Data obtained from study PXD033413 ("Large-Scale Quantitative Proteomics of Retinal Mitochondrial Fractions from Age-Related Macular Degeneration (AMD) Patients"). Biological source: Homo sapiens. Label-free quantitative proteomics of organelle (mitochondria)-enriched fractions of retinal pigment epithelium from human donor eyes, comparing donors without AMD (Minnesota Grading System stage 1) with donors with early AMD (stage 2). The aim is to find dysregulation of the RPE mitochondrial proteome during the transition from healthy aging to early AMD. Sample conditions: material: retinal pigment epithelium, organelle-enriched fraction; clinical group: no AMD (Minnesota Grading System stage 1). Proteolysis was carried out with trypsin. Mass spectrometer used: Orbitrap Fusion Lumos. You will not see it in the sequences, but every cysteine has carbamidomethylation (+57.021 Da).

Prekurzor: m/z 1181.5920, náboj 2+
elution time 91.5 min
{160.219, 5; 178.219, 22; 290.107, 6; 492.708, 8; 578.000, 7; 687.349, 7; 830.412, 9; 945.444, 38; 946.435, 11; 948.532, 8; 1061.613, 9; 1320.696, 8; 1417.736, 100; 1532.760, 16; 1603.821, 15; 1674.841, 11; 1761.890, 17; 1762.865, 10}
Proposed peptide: KCQALSAADPGSDLFSVQALQR (90%)
Modifications: only the fixed ones; Chemical formula: C100H164N30O34S; Theoretical neutral mass: 2361.1747 Da; Explained intensity: 75%; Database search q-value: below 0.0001; Protein: Spectrin alpha chain, erythrocytic 1 (SPTA1, P02549); Position in protein: 1202-1223; Protein's organism: Homo sapiens; Neutral mass: 2361.169 Da; Order not fixed by the main ion series: K1-L5, G11-D13, F15-R22
Annotated peaks: y8 at 948.532 | y9 at 1061.613 | y12 at 1320.696 | y13 at 1417.736 | y14 at 1532.760 | y15 at 1603.821 | y16 at 1674.841 | y17 at 1761.890 | b8 at 830.412 | b9 at 945.444